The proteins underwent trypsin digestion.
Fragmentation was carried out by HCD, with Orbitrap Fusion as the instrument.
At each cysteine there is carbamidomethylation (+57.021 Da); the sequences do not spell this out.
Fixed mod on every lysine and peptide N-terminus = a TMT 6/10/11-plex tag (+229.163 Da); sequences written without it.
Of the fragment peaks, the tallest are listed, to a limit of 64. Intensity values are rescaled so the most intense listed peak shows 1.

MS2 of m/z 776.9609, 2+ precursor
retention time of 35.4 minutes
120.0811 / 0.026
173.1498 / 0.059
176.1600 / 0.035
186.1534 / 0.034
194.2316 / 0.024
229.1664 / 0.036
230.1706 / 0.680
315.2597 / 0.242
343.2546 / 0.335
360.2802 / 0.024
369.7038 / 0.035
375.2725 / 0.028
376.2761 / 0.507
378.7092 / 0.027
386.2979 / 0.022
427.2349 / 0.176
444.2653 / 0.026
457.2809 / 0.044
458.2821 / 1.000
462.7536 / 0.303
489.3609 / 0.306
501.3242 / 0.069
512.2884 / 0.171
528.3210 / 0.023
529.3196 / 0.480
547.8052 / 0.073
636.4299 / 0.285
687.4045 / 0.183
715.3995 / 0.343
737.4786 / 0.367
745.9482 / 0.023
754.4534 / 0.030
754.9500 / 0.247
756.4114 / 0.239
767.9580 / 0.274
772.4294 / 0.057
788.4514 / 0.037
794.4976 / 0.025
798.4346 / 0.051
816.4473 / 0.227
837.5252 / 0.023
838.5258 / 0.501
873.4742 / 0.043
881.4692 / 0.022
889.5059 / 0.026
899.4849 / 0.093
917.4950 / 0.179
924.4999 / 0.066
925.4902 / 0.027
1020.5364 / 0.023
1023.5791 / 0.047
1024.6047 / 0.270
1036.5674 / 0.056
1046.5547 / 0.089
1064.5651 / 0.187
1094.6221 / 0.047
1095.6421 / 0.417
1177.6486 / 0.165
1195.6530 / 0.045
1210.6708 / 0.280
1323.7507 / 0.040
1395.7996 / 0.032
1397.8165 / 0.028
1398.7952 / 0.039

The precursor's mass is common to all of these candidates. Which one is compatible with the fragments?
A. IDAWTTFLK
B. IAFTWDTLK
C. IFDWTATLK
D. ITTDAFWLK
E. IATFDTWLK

A, peptide IDAWTTFLK. A count of matched b and y ions gives 16 for A, 6 for B, 6 for C, 6 for D and 6 for E.

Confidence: 99%
Peak labels: Imm-F at 120.0811 | intact tag at 230.1706 | a1 at 315.2597 | b1 at 343.2546 | y1 at 376.2761 | b2 at 458.2821 | y2 at 489.3609 | a3 at 501.3242 | b3 at 529.3196 | y3 at 636.4299 | a4 at 687.4045 | b4 at 715.3995 | y4 at 737.4786 | precursor-H2O++ at 767.9580 | a5 at 788.4514 | b5-H2O at 798.4346 | b5 at 816.4473 | y5 at 838.5258 | a6 at 889.5059 | b6-H2O at 899.4849 | b6 at 917.4950 | y6 at 1024.6047 | a7 at 1036.5674 | b7-H2O at 1046.5547 | b7 at 1064.5651 | y7 at 1095.6421 | b8 at 1177.6486 | y8 at 1210.6708